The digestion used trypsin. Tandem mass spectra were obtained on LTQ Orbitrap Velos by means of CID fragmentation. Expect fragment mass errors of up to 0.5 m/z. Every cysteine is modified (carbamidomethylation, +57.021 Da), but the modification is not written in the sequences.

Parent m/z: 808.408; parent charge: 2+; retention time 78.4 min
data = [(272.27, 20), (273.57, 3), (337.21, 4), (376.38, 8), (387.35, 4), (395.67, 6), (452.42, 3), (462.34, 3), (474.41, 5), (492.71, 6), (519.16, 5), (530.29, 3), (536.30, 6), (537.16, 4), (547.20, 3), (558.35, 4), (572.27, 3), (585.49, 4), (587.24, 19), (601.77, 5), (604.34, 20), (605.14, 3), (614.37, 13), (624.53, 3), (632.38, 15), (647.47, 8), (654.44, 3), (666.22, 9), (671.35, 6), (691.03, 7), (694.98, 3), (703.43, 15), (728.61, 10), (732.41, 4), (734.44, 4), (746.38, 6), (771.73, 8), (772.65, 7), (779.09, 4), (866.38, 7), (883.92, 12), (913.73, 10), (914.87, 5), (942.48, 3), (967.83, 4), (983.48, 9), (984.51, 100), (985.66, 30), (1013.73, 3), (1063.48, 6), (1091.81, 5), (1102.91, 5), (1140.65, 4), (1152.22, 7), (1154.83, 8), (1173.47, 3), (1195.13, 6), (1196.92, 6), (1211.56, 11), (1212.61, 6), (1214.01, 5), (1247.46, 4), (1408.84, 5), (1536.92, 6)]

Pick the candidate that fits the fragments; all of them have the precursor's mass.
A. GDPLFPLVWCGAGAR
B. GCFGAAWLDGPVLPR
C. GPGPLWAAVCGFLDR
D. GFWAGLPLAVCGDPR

Answer: D

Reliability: high
Peaks accounted for:
y2	272.27
y3	387.35
b4	462.34
y5-NH3	587.24
y5	604.34
y5 isotope	605.14
b6-H2O	614.37
b6	632.38
y6	703.43
b9	913.73
b9 isotope	914.87
y9	984.51
y9 isotope	985.66
y11	1154.83
b12-H2O	1211.56
b12-H2O isotope	1212.61